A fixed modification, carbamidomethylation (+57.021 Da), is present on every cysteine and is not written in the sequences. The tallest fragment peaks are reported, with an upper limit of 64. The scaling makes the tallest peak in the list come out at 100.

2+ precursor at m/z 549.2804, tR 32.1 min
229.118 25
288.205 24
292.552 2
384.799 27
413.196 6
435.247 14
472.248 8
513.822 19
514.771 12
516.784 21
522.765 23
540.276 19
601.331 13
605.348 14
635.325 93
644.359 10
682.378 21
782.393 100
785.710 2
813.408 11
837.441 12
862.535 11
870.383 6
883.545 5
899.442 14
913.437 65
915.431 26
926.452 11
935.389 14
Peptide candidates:
1. ALMFFNAQR 90%
Modifications: none; Calculated monoisotopic mass: 1096.5488 Da; Precursor mass error: -2.3 ppm
Interpreted peaks: 635.325: y5, 782.393: y6, 913.437: y7, 540.276: p-18(2+)

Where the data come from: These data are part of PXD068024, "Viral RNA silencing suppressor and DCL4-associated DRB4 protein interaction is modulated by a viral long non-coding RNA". Sample: Nicotiana benthamiana. Conditions of this sample: material: leaf; treatment: TurboID-EYFP-p14 (bait); extract: streptavidin enrichment of biotinylated proteins; dose: 200 µM biotin; time: 40 h post-infiltration plus 6 h biotin; method: timsTOF Pro 2, DDA. The peptides come from proteins digested with trypsin.